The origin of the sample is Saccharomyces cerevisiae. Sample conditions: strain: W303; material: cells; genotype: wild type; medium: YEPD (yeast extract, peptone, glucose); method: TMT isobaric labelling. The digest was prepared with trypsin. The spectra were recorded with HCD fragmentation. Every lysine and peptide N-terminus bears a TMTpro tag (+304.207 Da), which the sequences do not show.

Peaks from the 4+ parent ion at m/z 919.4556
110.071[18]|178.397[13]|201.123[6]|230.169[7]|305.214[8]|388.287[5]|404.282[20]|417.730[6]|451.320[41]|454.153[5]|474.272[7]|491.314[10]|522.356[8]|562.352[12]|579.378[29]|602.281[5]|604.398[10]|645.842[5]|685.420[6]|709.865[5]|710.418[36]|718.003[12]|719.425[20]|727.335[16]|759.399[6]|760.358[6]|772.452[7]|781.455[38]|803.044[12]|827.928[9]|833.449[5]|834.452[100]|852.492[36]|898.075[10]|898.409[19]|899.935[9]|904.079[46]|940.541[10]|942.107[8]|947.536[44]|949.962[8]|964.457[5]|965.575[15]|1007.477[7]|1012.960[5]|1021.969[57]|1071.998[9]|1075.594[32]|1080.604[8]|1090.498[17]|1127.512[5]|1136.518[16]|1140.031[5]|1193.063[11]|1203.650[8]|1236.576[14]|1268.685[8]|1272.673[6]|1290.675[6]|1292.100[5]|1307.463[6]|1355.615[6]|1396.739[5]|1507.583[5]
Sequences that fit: unknown
Precursor neutral mass: 3673.793 Da